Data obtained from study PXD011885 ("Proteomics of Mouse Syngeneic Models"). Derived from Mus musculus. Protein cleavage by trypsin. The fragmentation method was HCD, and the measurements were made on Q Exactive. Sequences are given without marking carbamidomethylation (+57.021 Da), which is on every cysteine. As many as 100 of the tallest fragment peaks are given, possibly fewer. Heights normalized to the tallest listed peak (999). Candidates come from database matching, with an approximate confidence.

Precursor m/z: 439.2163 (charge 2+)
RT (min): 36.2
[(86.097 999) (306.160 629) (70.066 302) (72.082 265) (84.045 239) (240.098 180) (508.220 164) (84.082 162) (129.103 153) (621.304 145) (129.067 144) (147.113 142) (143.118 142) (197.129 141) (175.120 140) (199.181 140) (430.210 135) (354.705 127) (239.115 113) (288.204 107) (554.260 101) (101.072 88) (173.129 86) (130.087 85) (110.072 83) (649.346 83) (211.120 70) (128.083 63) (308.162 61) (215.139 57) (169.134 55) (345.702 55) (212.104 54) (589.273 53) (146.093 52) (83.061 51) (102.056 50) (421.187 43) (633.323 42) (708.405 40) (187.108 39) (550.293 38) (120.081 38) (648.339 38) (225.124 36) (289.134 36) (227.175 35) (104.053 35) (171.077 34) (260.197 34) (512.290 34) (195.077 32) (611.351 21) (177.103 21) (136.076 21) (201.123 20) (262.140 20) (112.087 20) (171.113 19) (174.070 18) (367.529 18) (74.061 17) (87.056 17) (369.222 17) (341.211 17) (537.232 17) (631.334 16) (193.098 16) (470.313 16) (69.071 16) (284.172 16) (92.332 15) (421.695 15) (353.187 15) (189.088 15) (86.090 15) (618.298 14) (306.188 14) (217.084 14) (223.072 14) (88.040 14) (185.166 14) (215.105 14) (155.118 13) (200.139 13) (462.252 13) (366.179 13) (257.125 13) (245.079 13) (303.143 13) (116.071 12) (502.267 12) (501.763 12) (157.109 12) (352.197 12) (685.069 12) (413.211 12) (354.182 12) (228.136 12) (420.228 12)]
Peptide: QQLSDMR
Conf.: almost certain, 99%
Modifications: none | Monoisotopic mass: 876.4124 Da | Matched intensity: 46% | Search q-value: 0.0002 | Taxon: Mus musculus | Observed mass: 876.418 Da
Fragment assignments:
86.097 → immonium L/I
306.160 → y2
84.045 → immonium Q-17
240.098 → b2-17
508.220 → y4
621.304 → y5
175.120 → y1
430.210 → precursor-18^2
239.115 → b2-18
554.260 → b5-18
101.072 → a1
173.129 → internal LS-28
421.187 → y3
289.134 → y2-17
104.053 → immonium M
201.123 → internal LS
112.087 → immonium R-17
353.187 → b3-17
88.040 → immonium D
366.179 → y6-18^2
257.125 → b2
157.109 → y1-18
352.197 → b3-18